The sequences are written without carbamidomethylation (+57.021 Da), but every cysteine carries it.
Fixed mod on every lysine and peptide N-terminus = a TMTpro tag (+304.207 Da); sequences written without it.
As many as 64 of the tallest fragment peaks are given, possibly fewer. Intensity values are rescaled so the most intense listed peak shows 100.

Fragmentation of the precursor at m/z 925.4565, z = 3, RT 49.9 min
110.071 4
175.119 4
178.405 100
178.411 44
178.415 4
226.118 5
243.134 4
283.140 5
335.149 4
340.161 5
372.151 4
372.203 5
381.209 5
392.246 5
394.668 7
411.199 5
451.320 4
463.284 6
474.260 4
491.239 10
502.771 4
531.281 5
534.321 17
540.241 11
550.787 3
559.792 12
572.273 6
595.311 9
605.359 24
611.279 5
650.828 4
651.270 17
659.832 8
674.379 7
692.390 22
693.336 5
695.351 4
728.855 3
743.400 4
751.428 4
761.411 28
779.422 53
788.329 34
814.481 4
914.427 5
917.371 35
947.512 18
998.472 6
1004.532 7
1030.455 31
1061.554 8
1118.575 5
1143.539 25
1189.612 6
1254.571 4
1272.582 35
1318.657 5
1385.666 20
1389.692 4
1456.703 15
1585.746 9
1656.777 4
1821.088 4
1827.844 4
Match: SAAASSPAGGGAEALELLEHCGVCR [0.99]
Modified residues: only the fixed ones; Molecular formula: C108[13C]7H189N33[15N]2O40S2; Intensity explained: 68%; Cleavages seen: 22 of 24; Taxon: Homo sapiens; Neutral mass: 2773.348 Da; Termini: one end was not made by the enzyme; Order not fixed by the main ion series: P7-A8, G22-V23
Identified fragments: 110.07 [H immonium]; 175.12 [y1]; 226.12 [int(PAG)]; 243.13 [int(LE)]; 283.14 [int(PAGG)]; 335.15 [y2]; 340.16 [int(PAGGG)]; 392.25 [b1]; 394.67 [y6++]; 411.20 [int(PAGGGA)]; 463.28 [b2]; 491.24 [y4]; 534.32 [b3]; 572.27 [y9++]; 605.36 [b4]; 651.27 [y5]; 674.38 [b5-H2O]; 692.39 [b5]; 693.34 [y11++]; 728.86 [y12++]; 751.43 [a6]; 761.41 [b6-H2O]; 779.42 [b6]; 788.33 [y6]; 914.43 [y17++]; 917.37 [y7]; 947.51 [b8]; 998.47 [y19++]; 1004.53 [b9]; 1030.46 [y8]; 1061.55 [b10]; 1118.58 [b11]; 1143.54 [y9]; 1189.61 [b12]; 1254.57 [y10-H2O]; 1272.58 [y10]; 1318.66 [b13]; 1385.67 [y11]; 1389.69 [b14]; 1456.70 [y12]; 1585.75 [y13]; 1656.78 [y14]; 1827.84 [y17]

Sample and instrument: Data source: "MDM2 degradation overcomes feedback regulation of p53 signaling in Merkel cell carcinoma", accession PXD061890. Sample origin: Homo sapiens. Peptides were generated by digestion with trypsin. Measured on Orbitrap Fusion Lumos (HCD).